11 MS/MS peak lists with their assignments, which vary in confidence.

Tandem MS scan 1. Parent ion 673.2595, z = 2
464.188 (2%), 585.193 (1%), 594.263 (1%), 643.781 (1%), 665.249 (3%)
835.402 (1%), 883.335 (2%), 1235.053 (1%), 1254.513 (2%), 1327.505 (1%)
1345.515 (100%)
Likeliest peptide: LNC[+57.0215]EDIDEC[+57.0215]R with a sodium ion in place of a proton (+21.982 Da); the site is not settled - unlikely, 30%; or anything else - likely, 70%
Interpreted peaks: y3 +EC[+57.0215]R 464.188, parent 1345.515

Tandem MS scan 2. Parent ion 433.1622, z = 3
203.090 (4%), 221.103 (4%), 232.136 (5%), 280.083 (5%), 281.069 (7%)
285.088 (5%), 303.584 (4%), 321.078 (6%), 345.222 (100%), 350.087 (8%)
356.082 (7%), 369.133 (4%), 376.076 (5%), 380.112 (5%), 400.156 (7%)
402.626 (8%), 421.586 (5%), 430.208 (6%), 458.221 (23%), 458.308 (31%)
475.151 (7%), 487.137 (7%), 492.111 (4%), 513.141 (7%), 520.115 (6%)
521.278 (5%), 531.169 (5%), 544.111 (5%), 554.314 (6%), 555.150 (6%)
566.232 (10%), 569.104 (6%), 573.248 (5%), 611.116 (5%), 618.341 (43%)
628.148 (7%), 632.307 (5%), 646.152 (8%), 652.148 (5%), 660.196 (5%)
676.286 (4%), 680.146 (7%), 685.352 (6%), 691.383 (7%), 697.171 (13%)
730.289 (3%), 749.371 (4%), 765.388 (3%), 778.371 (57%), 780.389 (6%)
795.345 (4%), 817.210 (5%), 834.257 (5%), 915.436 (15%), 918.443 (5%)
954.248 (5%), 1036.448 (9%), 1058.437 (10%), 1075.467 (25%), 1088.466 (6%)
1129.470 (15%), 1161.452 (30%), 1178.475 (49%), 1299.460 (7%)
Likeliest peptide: C[+119.0041]C[+57.0215]HC[+57.0215]C[+57.0215]LLGR - probable, 90%
Mods: cysteinylation on C1, carbamidomethylation on C2, carbamidomethylation on C4 and carbamidomethylation on C5
Bonds covered: 7 of 8
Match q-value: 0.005
Order not shown by the fragments: G8-R9
Interpreted peaks: y2 +GR 232.136, y3 +L 345.222, y4 +L 458.308, y5 +C[+57.0215] 618.341, y6 +C[+57.0215] 778.371, y7 +H 915.436, y7^2 458.221, y8 +C[+57.0215] 1075.467, b3 +C[+119.0041]C[+57.0215]H 520.115, b4 +C[+57.0215] 680.146, y8-17 1058.437, a3 492.111, a4 652.148

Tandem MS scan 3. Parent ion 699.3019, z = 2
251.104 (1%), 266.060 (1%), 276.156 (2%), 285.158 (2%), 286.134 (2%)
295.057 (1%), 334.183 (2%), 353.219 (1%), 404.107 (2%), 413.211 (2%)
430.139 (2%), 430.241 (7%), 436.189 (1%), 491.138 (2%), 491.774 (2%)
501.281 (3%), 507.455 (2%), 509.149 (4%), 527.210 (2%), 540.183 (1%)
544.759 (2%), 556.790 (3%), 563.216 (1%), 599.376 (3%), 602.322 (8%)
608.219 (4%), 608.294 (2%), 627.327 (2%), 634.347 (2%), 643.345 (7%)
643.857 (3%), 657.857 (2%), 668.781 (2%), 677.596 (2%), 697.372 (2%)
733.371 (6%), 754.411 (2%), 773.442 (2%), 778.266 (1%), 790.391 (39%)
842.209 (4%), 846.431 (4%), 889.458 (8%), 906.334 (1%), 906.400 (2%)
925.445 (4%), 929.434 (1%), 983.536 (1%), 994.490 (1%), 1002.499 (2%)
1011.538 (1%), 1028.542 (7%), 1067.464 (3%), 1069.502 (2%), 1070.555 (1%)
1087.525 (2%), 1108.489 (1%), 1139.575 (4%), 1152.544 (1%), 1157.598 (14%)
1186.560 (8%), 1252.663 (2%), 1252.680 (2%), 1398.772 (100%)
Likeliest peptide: C[+119.0041]ASQVGMTAPGTR - probable, 85%; or anything else - unlikely, 15%
Mods: cysteinylation on C1
Bonds covered: 6 of 12
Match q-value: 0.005
Order not shown by the fragments: C1-Q4, P10-R13
Interpreted peaks: y4 430.241, y5 +A 501.281, y6 +T 602.322, y7 +M 733.371, y8 +G 790.391, y9 +V 889.458, b4 509.149, b5 +V 608.219, y4-17 413.211, y11-17 1087.525, b4-18 491.138, b7-18 778.266, a2 266.060, int(QVG) 285.158

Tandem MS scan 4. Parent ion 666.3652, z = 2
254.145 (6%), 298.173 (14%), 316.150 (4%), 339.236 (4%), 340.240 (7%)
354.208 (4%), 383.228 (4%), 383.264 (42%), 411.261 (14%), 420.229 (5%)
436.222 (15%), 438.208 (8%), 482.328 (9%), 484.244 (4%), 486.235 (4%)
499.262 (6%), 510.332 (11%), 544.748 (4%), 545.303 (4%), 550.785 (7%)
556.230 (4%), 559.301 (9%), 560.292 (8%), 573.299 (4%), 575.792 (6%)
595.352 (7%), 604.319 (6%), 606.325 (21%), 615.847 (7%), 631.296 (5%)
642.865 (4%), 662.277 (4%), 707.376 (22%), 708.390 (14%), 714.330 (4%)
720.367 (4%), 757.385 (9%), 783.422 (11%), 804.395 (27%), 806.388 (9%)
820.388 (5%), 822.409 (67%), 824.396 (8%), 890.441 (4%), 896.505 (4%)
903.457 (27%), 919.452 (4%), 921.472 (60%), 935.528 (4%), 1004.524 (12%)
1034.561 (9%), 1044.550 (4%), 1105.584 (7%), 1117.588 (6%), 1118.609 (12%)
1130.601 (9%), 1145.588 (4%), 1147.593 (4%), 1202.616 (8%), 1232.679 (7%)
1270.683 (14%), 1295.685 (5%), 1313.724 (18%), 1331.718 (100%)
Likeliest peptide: TLT[-18.0106]IVDTGIGMTK - possible, 45%; or TLT[-18.0106]LVDTGIGMTK - possible, 45%
Interpreted peaks, taking the likeliest candidate: y4 436.222, y6 +GI 606.325, y7 +T 707.376, y8 +D 822.409, y9 +V 921.472, y10 +I 1034.561, y11 +T[-18.0106] 1117.588, y11^2 559.301, y12^2 +L 615.847, b3 +TLT[-18.0106] 298.173, b4 +I 411.261, b5 +V 510.332, b8 +DTG 783.422, b9 +I 896.505, y8-18 804.395, y9-18 903.457, y11-17^2 550.785, b7-18 708.390, b10-18 935.528, a4 383.264, parent 1331.718, int(VDT) 316.150

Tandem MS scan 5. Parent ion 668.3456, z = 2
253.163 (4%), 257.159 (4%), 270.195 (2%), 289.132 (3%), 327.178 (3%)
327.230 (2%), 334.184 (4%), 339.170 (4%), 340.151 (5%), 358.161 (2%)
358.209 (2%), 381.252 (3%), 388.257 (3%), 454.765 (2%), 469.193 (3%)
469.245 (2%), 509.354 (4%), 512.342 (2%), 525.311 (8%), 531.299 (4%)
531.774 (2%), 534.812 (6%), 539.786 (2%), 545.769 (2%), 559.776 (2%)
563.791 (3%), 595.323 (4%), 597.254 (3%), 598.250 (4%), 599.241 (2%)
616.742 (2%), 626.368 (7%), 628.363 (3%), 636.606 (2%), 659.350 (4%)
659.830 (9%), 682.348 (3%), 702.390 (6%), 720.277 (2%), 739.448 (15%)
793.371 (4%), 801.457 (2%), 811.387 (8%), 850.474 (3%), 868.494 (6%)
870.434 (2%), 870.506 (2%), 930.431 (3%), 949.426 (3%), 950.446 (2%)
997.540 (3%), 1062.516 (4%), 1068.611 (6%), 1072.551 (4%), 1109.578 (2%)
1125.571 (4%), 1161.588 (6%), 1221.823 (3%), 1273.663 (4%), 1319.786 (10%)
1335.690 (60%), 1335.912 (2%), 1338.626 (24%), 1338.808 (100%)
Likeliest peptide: QVE[-18.0106]EELTHLQK - possible, 50%; or QVEE[-18.0106]ELTHLQK - unlikely, 15%; or anything else - unlikely, 35%
Interpreted peaks, taking the likeliest candidate: y3 +LQK 388.257, y4 +H 525.311, y5 +T 626.368, y6 +L 739.448, y7 +E 868.494, y8 +E 997.540, b3 +QVE[-18.0106] 339.170, b5 +EE 597.254, b7 +LT 811.387, y7-18 850.474, y10-18^2 595.323, b7-18 793.371, b8-18 930.431, parent-18^2 659.350, parent-17^2 659.830, parent 1335.690

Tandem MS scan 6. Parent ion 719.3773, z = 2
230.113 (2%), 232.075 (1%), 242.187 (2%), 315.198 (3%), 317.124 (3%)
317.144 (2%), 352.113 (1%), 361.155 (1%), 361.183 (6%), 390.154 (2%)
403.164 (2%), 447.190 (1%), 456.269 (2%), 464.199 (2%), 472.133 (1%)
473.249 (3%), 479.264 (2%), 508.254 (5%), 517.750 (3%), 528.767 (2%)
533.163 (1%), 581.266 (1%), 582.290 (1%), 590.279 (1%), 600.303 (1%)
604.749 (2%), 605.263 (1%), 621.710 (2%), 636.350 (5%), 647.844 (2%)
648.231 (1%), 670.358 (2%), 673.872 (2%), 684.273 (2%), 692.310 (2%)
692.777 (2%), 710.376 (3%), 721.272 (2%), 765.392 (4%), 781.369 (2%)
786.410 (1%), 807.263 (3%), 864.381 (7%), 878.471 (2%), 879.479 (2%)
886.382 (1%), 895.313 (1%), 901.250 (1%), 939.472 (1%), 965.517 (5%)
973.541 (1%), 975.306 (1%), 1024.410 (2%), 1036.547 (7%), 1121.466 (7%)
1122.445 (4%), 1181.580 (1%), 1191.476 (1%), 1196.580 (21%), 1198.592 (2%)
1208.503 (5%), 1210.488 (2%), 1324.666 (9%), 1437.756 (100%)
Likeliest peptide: LKC[+57.0215]ASLQ[+0.9840]KFGER - confident, 99%
Mods: carbamidomethylation on C3 and deamidation on Q7
Bonds covered: 9 of 11
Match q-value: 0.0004
Order not shown by the fragments: G10-R12
Interpreted peaks: y3 +GER 361.183, y4 +F 508.254, y5 +K 636.350, y6 +Q[+0.9840] 765.392, y7 +L 878.471, y8 +S 965.517, y9 +A 1036.547, y10 +C[+57.0215] 1196.580, y11 +K 1324.666, b2 +LK 242.187, b4 +C[+57.0215]A 473.249, y10-17^2 590.279, parent-18^2 710.376, parent 1437.756

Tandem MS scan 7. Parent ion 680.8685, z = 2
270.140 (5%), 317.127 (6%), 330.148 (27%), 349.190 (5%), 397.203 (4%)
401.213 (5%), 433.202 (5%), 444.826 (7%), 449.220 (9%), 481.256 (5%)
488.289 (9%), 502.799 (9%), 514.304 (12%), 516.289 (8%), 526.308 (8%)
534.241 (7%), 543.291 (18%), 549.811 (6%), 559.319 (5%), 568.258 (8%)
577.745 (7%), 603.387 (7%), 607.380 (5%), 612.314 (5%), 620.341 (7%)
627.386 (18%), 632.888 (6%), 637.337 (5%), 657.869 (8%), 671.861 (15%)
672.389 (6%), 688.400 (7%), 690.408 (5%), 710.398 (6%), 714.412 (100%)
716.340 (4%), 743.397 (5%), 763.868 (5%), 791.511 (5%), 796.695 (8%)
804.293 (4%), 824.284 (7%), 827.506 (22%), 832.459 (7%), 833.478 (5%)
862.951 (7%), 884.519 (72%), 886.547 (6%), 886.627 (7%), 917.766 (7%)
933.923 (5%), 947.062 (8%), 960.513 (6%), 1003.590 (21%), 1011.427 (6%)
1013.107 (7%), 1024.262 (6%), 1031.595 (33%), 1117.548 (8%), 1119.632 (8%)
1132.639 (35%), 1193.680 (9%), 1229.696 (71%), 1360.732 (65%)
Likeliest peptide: MPTFGLSLLEPR - confident, 99%
Mods: none
Bonds covered: 9 of 11
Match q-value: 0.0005
Order not shown by the fragments: E10-R12
Interpreted peaks: y3 +EPR 401.213, y4 +L 514.304, y5 +L 627.386, y6 +S 714.412, y7 +L 827.506, y8 +G 884.519, y9 +F 1031.595, y9^2 516.289, y10 +T 1132.639, y11 +P 1229.696, b3 +MPT 330.148, b5 +FG 534.241, b9 960.513, b7-18 716.340, parent-18^2 671.861, parent 1360.732

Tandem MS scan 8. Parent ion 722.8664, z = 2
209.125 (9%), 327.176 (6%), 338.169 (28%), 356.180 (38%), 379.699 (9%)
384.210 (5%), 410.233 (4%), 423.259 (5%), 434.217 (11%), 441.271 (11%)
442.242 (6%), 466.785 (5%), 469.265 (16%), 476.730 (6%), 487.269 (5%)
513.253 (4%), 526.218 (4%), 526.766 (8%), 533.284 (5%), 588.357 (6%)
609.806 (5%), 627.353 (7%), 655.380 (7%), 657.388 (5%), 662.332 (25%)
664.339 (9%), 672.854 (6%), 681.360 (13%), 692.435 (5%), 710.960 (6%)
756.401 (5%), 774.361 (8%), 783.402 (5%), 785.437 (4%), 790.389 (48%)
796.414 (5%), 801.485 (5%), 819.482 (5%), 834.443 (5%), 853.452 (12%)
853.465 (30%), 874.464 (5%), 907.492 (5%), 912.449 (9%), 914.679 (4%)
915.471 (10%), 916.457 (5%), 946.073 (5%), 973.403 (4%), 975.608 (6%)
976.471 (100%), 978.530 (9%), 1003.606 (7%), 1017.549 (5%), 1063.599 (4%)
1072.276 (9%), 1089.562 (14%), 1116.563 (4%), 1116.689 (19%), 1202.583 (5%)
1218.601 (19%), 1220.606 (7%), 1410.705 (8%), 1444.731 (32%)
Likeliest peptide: [+26.0157]-VTEIWQEVMQR - probable, 85%; or anything else - unlikely, 15%
Mods: an acetaldehyde adduct on the N-terminus
Bonds covered: 7 of 10
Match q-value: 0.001
Order not shown by the fragments: V1-T2, M9-R11
Interpreted peaks: y3 +MQR 434.217, y4 +V 533.284, y5 +E 662.332, y6 +Q 790.389, y7 +W 976.471, y8 +I 1089.562, y9 +E 1218.601, y9^2 609.806, b3 +[+26.0157]-VTE 356.180, b4 +I 469.265, b6 +WQ 783.402, b7 +E 912.449, b2-18 209.125, b3-18 338.169, a4 441.271, parent 1444.731

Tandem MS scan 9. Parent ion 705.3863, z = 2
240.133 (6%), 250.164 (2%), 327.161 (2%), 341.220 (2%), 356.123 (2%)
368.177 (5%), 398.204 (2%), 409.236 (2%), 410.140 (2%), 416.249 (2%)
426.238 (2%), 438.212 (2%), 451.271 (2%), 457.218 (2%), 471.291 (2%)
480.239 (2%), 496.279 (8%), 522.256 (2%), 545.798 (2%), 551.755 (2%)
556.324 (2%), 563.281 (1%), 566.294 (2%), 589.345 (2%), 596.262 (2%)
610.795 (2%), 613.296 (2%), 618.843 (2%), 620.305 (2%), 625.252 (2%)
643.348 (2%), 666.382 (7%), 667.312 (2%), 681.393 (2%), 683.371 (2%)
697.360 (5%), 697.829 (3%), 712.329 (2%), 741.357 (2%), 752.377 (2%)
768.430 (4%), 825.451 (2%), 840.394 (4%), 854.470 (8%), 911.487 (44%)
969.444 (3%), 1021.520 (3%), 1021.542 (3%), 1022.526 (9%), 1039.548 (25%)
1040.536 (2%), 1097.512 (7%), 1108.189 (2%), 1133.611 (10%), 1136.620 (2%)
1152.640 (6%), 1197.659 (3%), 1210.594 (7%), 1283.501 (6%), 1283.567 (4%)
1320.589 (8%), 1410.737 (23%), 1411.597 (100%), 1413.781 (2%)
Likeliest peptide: GTVLQGSTVASVYK - confident, 99%
Mods: none
Bonds covered: 7 of 13
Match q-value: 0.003
Order not shown by the fragments: G1-V3, V9-A10, S11-K14
Interpreted peaks: y4 496.279, y6 +VA 666.382, y8 +ST 854.470, y9 +G 911.487, y10 +Q 1039.548, y11 +L 1152.640, b7 643.348, y10-18 1021.542, y10-17 1022.526, b3-18 240.133, b9-18 825.451, int(VLQ) 341.220

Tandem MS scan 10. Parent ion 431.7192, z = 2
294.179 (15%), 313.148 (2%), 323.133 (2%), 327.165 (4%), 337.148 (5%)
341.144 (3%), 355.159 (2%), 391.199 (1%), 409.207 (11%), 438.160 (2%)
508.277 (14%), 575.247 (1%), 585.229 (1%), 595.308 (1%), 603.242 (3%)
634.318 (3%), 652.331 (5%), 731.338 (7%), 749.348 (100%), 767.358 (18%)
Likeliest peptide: LD[-18.0106]GSVDFK - probable, 90%
Mods: dehydration on D2
Bonds covered: 6 of 7
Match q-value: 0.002
Order not shown by the fragments: F7-K8
Interpreted peaks: y2 +FK 294.179, y3 +D 409.207, y4 +V 508.277, y5 +S 595.308, y6 +G 652.331, y7 +D[-18.0106] 749.348, b4 355.159, y3-18 391.199, y6-18 634.318, y7-18 731.338, b4-18 337.148, a4 327.165, int(D[-18.0106]GSV) 341.144

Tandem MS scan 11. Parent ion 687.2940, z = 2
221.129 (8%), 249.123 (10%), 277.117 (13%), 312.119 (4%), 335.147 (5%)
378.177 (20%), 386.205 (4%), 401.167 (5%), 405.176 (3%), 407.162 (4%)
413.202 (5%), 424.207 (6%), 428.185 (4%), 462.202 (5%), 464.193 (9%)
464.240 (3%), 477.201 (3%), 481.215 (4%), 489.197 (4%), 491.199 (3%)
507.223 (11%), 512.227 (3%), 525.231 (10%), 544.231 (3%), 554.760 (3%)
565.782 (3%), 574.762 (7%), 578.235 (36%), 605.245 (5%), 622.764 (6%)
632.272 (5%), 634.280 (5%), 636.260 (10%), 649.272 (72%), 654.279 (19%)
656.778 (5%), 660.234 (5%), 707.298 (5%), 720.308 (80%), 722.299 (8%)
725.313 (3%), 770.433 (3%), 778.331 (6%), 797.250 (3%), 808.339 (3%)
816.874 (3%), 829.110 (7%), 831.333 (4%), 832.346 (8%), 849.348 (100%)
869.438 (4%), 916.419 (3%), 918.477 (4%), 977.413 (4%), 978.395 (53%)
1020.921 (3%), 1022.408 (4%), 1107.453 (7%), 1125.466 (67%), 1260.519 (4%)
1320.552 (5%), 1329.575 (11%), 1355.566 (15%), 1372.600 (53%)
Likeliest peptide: FTFQ[+0.9840]EAANEC[+57.0215]R - confident, 99%
Mods: deamidation on Q4 and carbamidomethylation on C10
Bonds covered: 8 of 10
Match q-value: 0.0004
Order not shown by the fragments: F1-T2, C10-R11
Interpreted peaks: y2 +C[+57.0215]R 335.147, y3 +E 464.193, y4 +N 578.235, y5 +A 649.272, y6 +A 720.308, y7 +E 849.348, y8 +Q[+0.9840] 978.395, y9 +F 1125.466, b2 +FT 249.123, b4 +FQ[+0.9840] 525.231, b5 +E 654.279, b6 +A 725.313, y7-18 831.333, y9-18 1107.453, y10-17^2 605.245, b3-18 378.177, b4-18 507.223, b5-18 636.260, b6-18 707.298, b7-18 778.331, b9-17 1022.408, a2 221.129, int(FQ[+0.9840]) 277.117, int(Q[+0.9840]EAA) 401.167, int(FQ[+0.9840]EA) 477.201

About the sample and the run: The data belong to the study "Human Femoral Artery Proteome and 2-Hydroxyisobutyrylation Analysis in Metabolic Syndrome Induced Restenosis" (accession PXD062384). This one is from Homo sapiens. The study examines how metabolic syndrome relates to restenosis after stenting in peripheral arterial disease, profiling the proteome and lysine 2-hydroxyisobutyrylation (Khib) in human femoral artery tissue. Whole-proteome and Khib-modified peptide analyses were performed on restenotic vessels from patients with and without metabolic syndrome. Tissue ground in liquid nitrogen, lysed in Triton X-100 buffer with protease inhibitors, acetone precipitated, trypsin digested, reduced and alkylated, desalted on Strata X SPE; Khib peptide enrichment for the modification analysis; timsTOF Pro LC-MS/MS. The enzyme used for digestion was trypsin. Run on timsTOF Pro. Fragment peaks have been charge-reduced to 1+ wherever their charge could be determined.